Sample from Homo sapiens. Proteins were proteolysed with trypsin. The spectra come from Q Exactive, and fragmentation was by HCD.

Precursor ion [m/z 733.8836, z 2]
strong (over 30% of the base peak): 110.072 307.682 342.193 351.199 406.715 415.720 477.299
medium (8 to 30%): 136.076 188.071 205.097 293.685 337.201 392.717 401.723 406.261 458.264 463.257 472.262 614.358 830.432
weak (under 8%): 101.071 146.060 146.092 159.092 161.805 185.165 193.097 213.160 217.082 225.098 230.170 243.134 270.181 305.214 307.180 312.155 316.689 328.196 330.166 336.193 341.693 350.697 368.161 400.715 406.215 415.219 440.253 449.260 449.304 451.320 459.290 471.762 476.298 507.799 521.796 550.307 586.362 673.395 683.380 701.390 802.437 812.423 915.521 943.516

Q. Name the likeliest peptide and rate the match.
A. (tmtpro)-TAHSELVGYW
Confidence: high

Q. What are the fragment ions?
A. 110.072 imm H | 136.076 imm Y | 159.092 imm W | 185.165 LV-CO internal | 205.097 y1 | 213.160 LV internal | 217.082 SE internal | 225.098 HS internal | 243.134 EL internal | 270.181 LVG internal | 305.214 whole tag | 312.155 SEL-H2O internal | 330.166 SEL internal | 368.161 y2 | 406.261 b1 | 406.715 b5-H2O++ | 415.720 b5++ | 449.304 a2 | 459.290 b2-H2O | 463.257 b6-H2O++ | 472.262 b6++ | 477.299 b2 | 521.796 b7++ | 550.307 b8++ | 586.362 a3 | 614.358 b3 | 673.395 a4 | 683.380 b4-H2O | 701.390 b4 | 802.437 a5 | 812.423 b5-H2O | 830.432 b5 | 915.521 a6 | 943.516 b6

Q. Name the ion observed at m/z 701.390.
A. The ion b4 accounts for m/z 701.390: the first 4 residues (TAHS), charge 1+.

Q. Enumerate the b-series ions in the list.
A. b1, b2, b3, b4, b5, b6, b7 and b8.

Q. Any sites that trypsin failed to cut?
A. No, none.